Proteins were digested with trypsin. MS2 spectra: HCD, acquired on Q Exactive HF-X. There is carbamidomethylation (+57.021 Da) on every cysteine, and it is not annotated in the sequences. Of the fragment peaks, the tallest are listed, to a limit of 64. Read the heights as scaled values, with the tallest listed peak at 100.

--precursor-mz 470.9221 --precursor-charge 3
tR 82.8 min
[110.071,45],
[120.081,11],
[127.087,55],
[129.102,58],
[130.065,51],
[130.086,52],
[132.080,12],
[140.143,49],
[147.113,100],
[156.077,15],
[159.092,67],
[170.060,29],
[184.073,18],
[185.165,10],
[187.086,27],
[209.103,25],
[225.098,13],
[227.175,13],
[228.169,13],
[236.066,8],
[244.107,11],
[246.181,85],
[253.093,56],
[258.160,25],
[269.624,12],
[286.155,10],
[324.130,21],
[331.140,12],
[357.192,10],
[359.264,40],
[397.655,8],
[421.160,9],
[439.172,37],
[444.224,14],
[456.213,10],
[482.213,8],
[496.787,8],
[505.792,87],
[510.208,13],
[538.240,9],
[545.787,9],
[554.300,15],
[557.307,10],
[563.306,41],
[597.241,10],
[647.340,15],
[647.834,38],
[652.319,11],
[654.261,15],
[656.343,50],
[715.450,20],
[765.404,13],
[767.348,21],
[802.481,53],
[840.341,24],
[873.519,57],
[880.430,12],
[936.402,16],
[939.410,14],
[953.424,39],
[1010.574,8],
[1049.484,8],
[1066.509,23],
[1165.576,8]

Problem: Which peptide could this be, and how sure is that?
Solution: VWDHASGWLLVK
Assignment confidence: near certain, 99%
Alternatives: nothing close

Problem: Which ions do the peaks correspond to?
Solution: imm. H at 110.071 | y1-H2O+ at 129.102 | y1-NH3+ at 130.086 | y1+ at 147.113 | imm. W at 159.092 | HA internal at 209.103 | DH-CO internal at 225.098 | LL internal at 227.175 | y2-H2O+ at 228.169 | GW internal at 244.107 | y2+ at 246.181 | DH internal at 253.093 | a2+ at 258.160 | b4++ at 269.624 | b2+ at 286.155 | DHA internal at 324.130 | SGW internal at 331.140 | GWL internal at 357.192 | y3+ at 359.264 | WDH internal at 439.172 | SGWL internal at 444.224 | y9-H2O++ at 496.787 | y9++ at 505.792 | WDHA internal at 510.208 | b4+ at 538.240 | y10-H2O++ at 554.300 | y10++ at 563.306 | y11-H2O++ at 647.340 | y11-NH3++ at 647.834 | y11++ at 656.343 | y6+ at 715.450 | y7+ at 802.481 | y8+ at 873.519 | b8+ at 939.410 | y9+ at 1010.574 | b10+ at 1165.576

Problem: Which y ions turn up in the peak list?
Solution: y1, y2, y3, y6, y7, y8, y9, y10 and y11.

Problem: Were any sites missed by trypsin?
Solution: The peptide contains none.

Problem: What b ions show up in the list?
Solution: b2, b4, b8 and b10.